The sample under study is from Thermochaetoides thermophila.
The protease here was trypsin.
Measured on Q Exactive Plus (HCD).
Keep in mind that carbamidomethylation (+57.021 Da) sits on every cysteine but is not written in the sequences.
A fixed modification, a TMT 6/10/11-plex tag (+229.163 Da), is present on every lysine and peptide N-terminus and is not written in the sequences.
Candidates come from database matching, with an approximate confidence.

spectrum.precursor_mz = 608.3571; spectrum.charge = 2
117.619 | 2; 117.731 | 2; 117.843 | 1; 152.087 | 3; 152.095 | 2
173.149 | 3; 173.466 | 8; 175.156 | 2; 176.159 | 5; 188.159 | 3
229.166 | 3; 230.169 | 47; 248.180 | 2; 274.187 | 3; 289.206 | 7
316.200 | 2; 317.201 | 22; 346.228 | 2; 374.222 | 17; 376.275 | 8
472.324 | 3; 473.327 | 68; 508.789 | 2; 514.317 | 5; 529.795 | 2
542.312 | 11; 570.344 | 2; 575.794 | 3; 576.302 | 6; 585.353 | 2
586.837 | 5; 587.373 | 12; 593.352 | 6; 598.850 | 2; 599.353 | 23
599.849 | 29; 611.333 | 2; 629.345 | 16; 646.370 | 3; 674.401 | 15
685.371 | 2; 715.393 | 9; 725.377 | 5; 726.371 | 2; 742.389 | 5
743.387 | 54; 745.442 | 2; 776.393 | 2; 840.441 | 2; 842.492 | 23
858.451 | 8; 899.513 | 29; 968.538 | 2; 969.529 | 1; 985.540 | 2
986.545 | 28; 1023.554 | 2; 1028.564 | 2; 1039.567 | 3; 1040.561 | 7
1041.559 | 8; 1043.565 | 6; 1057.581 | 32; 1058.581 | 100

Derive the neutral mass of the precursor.
By the relation M = (m/z − 1.00728) × 2, M is 1214.700 Da.

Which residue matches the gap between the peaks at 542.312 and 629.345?
Observed 87.033, residue mass 87.032, matched to serine (S).

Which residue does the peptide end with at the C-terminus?
Residue: lysine (K).

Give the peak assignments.
  376.275 y1
  473.327 y2
  587.373 y3
  674.401 y4
  745.442 y5
  842.492 y6
  899.513 y7
  317.201 b1
  374.222 b2
  542.312 b4
  629.345 b5
  743.387 b6
  840.441 b7
  570.344 y3-NH3
  611.333 b5-H2O
  725.377 b6-H2O
  289.206 a1
  346.228 a2
  514.317 a4
  715.393 a6
  599.353 prec-H2O++
  599.849 prec-NH3++
  230.169 cleaved tag

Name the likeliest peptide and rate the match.
SGPASNPK - very high, 99%

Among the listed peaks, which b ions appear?
b1, b2, b4, b5, b6 and b7.

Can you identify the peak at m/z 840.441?
Assignment for m/z 840.441: b7, i.e. the first 7 residues (SGPASNP), charge 1+.

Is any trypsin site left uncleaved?
Zero.